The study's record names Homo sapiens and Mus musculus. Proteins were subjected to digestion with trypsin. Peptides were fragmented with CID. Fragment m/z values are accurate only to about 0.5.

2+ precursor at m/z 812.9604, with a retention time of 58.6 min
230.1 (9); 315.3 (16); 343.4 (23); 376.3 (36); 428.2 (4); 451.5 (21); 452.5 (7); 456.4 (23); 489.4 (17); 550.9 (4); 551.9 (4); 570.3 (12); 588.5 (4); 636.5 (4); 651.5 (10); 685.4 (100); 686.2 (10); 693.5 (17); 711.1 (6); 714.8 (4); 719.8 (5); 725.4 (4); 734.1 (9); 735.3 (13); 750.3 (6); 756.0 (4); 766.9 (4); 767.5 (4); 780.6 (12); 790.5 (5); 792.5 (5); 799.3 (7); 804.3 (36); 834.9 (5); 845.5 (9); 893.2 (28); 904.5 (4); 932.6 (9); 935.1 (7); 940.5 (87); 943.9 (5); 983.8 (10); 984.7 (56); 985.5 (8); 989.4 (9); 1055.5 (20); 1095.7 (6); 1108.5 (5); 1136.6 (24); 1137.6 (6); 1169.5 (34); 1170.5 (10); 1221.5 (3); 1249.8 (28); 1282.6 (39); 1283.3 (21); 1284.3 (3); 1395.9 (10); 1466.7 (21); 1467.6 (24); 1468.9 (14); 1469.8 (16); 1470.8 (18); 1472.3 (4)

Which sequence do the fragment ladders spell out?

Precursor: m/z 812.9604; charge: 2+; neutral mass: 1623.906 Da.

Here is the y series, read from the C-terminus and starting from water plus a proton (19.018):
y1 376.3: +357.3 = K(+229.16)
y2 489.4: +113.1 = L/I
y3 636.5: +147.1 = F
y4 693.5: +57.0 = G
y5 780.6: +87.1 = S
y6 940.5: +159.9 = C(+57.02)
y7 1055.5: +115.0 = D
y8 1169.5: +114.0 = N
y9 1282.6: +113.1 = L/I
Delta (MH+ - last y): 342.3 = L/I with the terminal +229.16

The b ladder begins at 1.007 (a proton) and is read from the N-terminus:
b1 343.4: +342.4 = L/I with the terminal +229.16
b2 456.4: +113.0 = L/I
b3 570.3: +113.9 = N
b4 685.4: +115.1 = D
b5 845.5: +160.1 = C(+57.02)
b6 932.6: +87.1 = S
b7 989.4: +56.8 = G
b8 1136.6: +147.2 = F
b9 1249.8: +113.2 = L/I
From: last b ion; to: whole peptide (MH+ - H2O); difference: 357.1 = K(+229.16)

Calculated mass 1623.906 Da; matched peptide [TMT6plex]-IINDC[Carbamidomethyl]SGFIK[TMT6plex]. The steps do not tell L from I, so the letters chosen there are not shown by the ladders.

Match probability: 0.99
Matched peaks:
ion	m/z
a1	315.3
b1	343.4
y1	376.3
a2	428.2
b2	456.4
y2	489.4
b3	570.3
y3	636.5
b4	685.4
b4 M+1	686.2
y4	693.5
y5	780.6
precursor-H2O++	804.3
b5	845.5
a6	904.5
b6	932.6
y6	940.5
b7	989.4
y7	1055.5
b8	1136.6
b8 M+1	1137.6
y8	1169.5
y8 M+1	1170.5
b9	1249.8
y9	1282.6